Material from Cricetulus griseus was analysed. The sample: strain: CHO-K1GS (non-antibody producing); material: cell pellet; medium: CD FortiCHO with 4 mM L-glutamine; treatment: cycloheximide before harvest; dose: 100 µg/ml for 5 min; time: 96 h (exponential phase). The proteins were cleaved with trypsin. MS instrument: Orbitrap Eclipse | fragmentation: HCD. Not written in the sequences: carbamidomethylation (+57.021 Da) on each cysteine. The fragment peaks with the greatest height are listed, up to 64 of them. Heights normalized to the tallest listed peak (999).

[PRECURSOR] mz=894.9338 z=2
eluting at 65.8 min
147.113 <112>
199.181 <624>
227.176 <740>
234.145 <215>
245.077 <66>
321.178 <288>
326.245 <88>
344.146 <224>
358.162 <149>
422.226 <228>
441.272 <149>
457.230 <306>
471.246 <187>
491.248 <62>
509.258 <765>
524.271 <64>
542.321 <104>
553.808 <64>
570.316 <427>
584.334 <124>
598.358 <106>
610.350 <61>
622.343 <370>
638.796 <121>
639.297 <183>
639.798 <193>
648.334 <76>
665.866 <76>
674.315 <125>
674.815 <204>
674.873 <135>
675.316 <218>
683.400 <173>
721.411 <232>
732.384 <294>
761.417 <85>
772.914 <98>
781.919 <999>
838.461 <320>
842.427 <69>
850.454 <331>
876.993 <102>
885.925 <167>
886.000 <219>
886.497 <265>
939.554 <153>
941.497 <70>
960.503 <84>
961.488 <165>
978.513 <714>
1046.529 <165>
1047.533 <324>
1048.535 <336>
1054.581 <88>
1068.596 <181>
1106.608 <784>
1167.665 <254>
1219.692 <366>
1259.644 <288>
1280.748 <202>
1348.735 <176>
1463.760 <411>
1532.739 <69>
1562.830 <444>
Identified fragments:
mz,ion
648.334,y6
761.417,y7
1259.644,y11
1532.739,y14
885.925,prec-H2O²⁺
Match: QQGSEPCQILSLTGDR
Est. probability: 0.90
Lower-ranked matches: none in contention
Mods: only the fixed ones | Explained intensity: 4% | Cleavages seen: 4 of 15 | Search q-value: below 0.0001 | Source protein: Nucleoporin Nup43 (Nup43, A0A061IIZ7) | Position in protein: 202-217 | Neutral mass: 1787.853 Da | Stretches of unproven order: G3-E5, P6-I9, S11-R16